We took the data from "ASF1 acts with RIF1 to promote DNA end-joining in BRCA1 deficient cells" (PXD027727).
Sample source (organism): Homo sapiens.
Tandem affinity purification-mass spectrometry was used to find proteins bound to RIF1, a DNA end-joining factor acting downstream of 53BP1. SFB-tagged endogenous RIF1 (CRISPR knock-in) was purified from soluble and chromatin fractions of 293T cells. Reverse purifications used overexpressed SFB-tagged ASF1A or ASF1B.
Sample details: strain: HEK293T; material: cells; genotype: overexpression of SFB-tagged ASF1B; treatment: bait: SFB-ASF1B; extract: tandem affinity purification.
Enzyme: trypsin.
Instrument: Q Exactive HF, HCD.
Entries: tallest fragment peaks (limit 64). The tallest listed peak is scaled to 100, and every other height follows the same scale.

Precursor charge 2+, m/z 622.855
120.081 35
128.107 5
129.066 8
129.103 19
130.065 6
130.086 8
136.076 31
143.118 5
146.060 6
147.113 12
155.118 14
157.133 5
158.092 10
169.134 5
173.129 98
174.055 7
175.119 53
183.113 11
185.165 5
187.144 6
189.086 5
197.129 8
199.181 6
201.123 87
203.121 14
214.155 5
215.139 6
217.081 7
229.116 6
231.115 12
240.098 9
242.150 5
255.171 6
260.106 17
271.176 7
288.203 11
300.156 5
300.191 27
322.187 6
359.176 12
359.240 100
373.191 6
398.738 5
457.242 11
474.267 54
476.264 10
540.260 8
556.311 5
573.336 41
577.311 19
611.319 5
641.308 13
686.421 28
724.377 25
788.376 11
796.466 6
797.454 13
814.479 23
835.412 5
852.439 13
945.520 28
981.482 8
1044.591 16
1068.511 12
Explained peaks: 175.119 = y1+, 288.203 = y2+, 359.240 = y3+, 474.267 = y4+, 573.336 = y5+, 686.421 = y6+, 814.479 = y7+, 945.520 = y8+, 1044.591 = y9+, 201.123 = b2+, 300.191 = b3+, 158.092 = y1-NH3+, 271.176 = y2-NH3+, 457.242 = y4-NH3+, 556.311 = y5-NH3+, 797.454 = y7-NH3+, 183.113 = b2-H2O+, 173.129 = a2+, 203.121 = internal VM-CO, 214.155 = internal QI-CO, 231.115 = internal VM, 242.150 = internal QI, 260.106 = internal MQ, 300.156 = internal N[+0.9840]AL, 359.176 = internal VMQ, 373.191 = internal MQI
Proposed peptide: SIVMQIVN[+0.9840]ALR
Reliability: almost certain, 99%
Modified residues: deamidation on N8
Molecular formula: C54H97N15O16S
Monoisotopic mass: 1243.6958 Da
Intensity explained: 65%
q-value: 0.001
Source protein: Serine/threonine-protein kinase tousled-like 1 (TLK1, Q9UKI8)
Location: 563-573
Taxon: Homo sapiens
Observed mass: 1243.695 Da
Residues whose order the peaks leave open: S1-I2